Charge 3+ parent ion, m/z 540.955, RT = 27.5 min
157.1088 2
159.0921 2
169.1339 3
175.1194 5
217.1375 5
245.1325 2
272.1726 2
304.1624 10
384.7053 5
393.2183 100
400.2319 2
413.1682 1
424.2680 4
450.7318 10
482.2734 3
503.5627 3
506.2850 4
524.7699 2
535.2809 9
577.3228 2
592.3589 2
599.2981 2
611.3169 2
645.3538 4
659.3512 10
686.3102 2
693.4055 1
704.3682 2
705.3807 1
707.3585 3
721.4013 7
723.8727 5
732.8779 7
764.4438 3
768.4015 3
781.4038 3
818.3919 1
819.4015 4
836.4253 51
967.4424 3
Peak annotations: y(1) (175.1194), y(2) (304.1624), y(6)(2+) (393.2183), y(7)(2+) (450.7318), y(10)(2+) (599.2981), y(12)(2+) (704.3682), y(13)(2+) (732.8779), b(4) (424.2680), b(6) (592.3589), b(7) (721.4013), b(8) (836.4253), b(12)(2+) (659.3512), b(13)(2+) (723.8727), y(1)-H2O (157.1088), y(6)-NH3 (768.4015), y(6)-NH3(2+) (384.7053), b(8)-NH3 (819.4015), a(7) (693.4055), precursor-NH3(3+) (535.2809), int PAED (413.1682), int PVRE (482.2734), int PVREE (611.3169)
First choice: RGPLPAEDPVREER
Reliability: high
Mods: none; Calculated mass: 1619.8380 Da; Explained intensity: 84%; Bond coverage: 8 of 13; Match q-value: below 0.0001

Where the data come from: The sample is from Cricetulus griseus. The sample: strain: CHO-K1GS (non-antibody producing); material: cell pellet; medium: CD FortiCHO with 4 mM L-glutamine; treatment: cycloheximide before harvest; dose: 100 µg/ml for 5 min; time: 96 h (exponential phase). The protein sample was treated with trypsin for digestion. The mass spectrometer used was Orbitrap Eclipse, with HCD as the fragmentation method.